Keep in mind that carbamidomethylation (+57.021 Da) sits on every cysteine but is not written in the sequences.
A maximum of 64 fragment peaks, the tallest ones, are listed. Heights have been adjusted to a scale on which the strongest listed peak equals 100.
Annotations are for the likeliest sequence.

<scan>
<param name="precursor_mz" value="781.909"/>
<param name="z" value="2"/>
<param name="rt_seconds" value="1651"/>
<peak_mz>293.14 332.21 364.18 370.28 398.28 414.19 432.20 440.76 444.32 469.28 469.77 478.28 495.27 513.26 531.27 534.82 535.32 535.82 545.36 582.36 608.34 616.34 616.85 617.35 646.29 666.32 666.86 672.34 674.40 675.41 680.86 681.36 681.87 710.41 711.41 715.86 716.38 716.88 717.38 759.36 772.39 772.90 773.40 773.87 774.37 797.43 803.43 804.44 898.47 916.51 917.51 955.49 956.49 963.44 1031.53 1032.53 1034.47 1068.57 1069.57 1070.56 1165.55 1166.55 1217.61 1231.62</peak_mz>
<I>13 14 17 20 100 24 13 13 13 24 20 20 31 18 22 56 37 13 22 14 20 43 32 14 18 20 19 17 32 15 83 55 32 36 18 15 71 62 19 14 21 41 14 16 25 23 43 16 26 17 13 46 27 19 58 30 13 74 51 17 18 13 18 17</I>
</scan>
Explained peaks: {"y3": 332.21, "y5": 608.34, "y11": 1068.57, "y12": 1165.55, "b4": 398.28, "b6": 582.36, "b8": 710.41, "b9": 797.43, "b10": 898.47, "b11": 955.49, "b12++": 534.82, "b13": 1231.62, "b13++": 616.34, "b14++": 680.86, "b15++": 716.38, "y10-H2O": 963.44, "b5-NH3": 478.28, "a4": 370.28, "y4 or b5": 495.27, "p-H2O++": 772.90, "b8 13C": 711.41, "b11 13C": 956.49, "y11 13C": 1069.57, "y12 13C": 1166.55}
Top hit: RAAVPSGASTGIYEAL [secure]
Calculated monoisotopic mass: 1561.8100 Da
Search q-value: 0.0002
Measured neutral mass: 1561.803 Da

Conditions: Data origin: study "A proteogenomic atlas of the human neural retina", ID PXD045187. Sampled organism(s): Homo sapiens. Recorded for this sample: material: neural retina; clinical group: healthy (no visual impairment). Digestion of the proteins employed chymotrypsin. Instrument of acquisition: timsTOF Pro 2. Fragment m/z values are accurate only to about 0.5.